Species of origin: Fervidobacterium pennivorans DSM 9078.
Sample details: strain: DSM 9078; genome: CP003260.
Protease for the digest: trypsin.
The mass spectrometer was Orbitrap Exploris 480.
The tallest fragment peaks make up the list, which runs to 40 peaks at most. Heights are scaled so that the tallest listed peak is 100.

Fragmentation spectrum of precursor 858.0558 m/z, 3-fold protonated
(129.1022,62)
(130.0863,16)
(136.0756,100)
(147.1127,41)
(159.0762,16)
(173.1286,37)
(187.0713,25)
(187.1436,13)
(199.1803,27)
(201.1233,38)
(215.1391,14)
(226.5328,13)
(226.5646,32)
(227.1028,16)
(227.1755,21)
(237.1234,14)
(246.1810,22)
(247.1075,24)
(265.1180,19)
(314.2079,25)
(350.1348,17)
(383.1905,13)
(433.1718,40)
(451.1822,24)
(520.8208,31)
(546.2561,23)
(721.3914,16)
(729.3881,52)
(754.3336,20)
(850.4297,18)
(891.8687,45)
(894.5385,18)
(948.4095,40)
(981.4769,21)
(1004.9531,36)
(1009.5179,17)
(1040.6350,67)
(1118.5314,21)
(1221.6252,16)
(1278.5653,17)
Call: GEYTILIC[Carbamidomethyl]DGTAC[Carbamidomethyl]HMEGSMSLVK
Assignment confidence: 99%
Precursor error: -0.8 ppm
Matched intensity: 72%
Bond coverage: 14 of 22
Protein match: NADH-quinone oxidoreductase, E subunit (Ferpe_0860, H9UBT1)
Observed mass: 2571.146 Da
Peak annotations:
(129.1022,62) (y1-18)
(130.0863,16) (y1-17)
(136.0756,100) (imm. Y)
(147.1127,41) (y1)
(159.0762,16) (a2)
(173.1286,37) (int(SL-28))
(187.0713,25) (b2)
(187.1436,13) (?)
(199.1803,27) (int(IL-28))
(201.1233,38) (int(SL))
(215.1391,14) (y4-17^2)
(226.5328,13) (?)
(226.5646,32) (?)
(227.1028,16) (?)
(227.1755,21) (int(IL))
(237.1234,14) (int(YT-28))
(246.1810,22) (y2)
(247.1075,24) (int(YT-18))
(265.1180,19) (int(YT))
(314.2079,25) (?)
(350.1348,17) (b3)
(383.1905,13) (?)
(433.1718,40) (b4-18)
(451.1822,24) (b4)
(520.8208,31) (?)
(546.2561,23) (b5-18)
(721.3914,16) (y7)
(729.3881,52) (?)
(754.3336,20) (y14^2)
(850.4297,18) (y8)
(891.8687,45) (y16^2)
(894.5385,18) (?)
(948.4095,40) (y17^2)
(981.4769,21) (y9)
(1004.9531,36) (y18^2)
(1009.5179,17) (?)
(1040.6350,67) (?)
(1118.5314,21) (y10)
(1221.6252,16) (?)
(1278.5653,17) (y11)